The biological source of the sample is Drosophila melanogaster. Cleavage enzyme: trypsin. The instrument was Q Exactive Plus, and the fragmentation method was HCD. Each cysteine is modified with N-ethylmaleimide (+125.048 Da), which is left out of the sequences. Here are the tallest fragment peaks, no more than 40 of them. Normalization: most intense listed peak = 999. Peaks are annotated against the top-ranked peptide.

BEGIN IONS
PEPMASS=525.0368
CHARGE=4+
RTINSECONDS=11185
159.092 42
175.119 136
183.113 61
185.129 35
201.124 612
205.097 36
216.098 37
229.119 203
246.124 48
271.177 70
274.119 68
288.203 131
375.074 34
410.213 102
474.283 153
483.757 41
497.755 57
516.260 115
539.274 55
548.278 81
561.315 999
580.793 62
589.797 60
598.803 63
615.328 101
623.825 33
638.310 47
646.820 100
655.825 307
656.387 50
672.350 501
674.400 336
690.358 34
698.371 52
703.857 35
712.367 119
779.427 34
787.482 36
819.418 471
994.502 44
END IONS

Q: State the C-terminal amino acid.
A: Arginine, symbol R.

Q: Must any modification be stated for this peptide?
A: Yes. Modification list: oxidation on M3.

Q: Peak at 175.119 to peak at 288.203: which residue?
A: gap=113.084; residue=leucine or isoleucine (L/I); residue mass=113.084

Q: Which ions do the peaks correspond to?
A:
y1 +R	175.119
y2 +I	288.203
y3 +W	474.283
y4 +S	561.315
y5 +L	674.400
y6 +L	787.482
b8	994.502
b8²⁺	497.755
b9²⁺ +T	548.278
b10²⁺ +T	598.803
b11²⁺ +N	655.825
b12²⁺ +L	712.367
y2-NH3	271.177
y5-H2O	656.387
b9-H2O²⁺	539.274
b10-H2O²⁺	589.797
b11-H2O²⁺	646.820
b12-NH3²⁺	703.857
int. LS-H2O	183.113
int. LS	201.124
int. TN	216.098
int. SW-CO	246.124
int. SW	274.119
imm(W)	159.092

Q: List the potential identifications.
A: KKM[Oxidation]QYEGLTTNLLSWIR (0.99)

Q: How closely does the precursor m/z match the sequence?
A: We calculate m/z 525.0345, so the error is +4.4 ppm.

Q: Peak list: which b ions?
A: b8, b9, b10, b11 and b12.